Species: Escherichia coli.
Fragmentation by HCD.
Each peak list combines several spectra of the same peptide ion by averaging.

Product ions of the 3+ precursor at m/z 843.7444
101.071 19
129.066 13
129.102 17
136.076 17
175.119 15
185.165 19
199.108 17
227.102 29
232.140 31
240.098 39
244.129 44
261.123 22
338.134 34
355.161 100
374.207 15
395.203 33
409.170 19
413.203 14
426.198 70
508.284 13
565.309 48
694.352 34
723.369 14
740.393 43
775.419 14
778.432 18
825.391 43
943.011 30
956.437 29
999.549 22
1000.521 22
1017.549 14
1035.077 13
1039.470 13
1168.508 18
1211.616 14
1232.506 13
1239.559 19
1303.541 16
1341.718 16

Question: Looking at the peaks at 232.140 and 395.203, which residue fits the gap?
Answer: The interval measures 163.063 and matches tyrosine (Y), residue mass 163.063.

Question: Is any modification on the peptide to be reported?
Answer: Yes. The peptide carries the following: oxidation on M14.

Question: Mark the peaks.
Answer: y1 +R (175.119), y2 +G (232.140), y3 +Y (395.203), y4 +L (508.284), y5 +G (565.309), y6 +E (694.352), y7 +M (825.391), y7++ (413.203), y8 +M (956.437), y10 +EM(+15.99) (1232.506), y11 +A (1303.541), b7 (740.393), b9 +PY (1000.521), y9-CH4SO (1039.470), y10-CH4SO (1168.508), y11-CH4SO (1239.559), b7-NH3 (723.369), a2 (185.165), internal PYI (374.207), internal DNVP (426.198), Q immonium (101.071), Y immonium (136.076)

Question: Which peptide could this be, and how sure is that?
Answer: VLQADNVPYILAEM(+15.99)MMEGLYGR - 0.95 or VLQADNVPYILAEMM(+15.99)MEGLYGR - 0.05

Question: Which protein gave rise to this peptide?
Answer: Glutaminase 1 (glsA1, P77454), residues 225 to 246.

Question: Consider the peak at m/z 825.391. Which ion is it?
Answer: The peak at m/z 825.391 is assigned to y7, which represents the last 7 residues (MEGLYGR), charge 1+.